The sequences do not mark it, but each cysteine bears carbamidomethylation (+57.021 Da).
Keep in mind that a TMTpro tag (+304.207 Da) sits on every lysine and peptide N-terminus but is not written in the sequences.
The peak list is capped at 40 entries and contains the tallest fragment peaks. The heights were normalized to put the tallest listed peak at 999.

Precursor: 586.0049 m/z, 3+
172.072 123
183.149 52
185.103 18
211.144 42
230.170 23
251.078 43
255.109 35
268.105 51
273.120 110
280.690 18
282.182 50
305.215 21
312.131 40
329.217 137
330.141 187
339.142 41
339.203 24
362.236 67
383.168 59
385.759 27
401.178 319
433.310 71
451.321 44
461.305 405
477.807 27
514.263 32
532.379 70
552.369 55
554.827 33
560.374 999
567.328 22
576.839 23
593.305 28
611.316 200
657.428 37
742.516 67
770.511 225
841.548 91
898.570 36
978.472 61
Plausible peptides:
#1 LDSDGADLLTK | good
Modifications: only the fixed ones
Molecular formula: C64[13C]14H132N14[15N]4O26
Calculated monoisotopic mass: 1754.9911 Da
Precursor error: +1.0 ppm
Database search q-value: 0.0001
Species: Mus musculus
Neutral mass: 1754.993 Da
Order not fixed by the main ion series: L1-D7
Annotated peaks: {"451.321": "y1", "552.369": "y2", "978.472": "b7", "433.310": "y1-18", "305.215": "cleaved tag"}

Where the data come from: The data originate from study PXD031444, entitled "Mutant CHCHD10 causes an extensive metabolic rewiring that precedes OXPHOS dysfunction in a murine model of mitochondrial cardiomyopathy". Source species: Mus musculus. The sample: material: heart. Cleaved with trypsin. Run on Orbitrap Fusion Lumos, fragmented with HCD.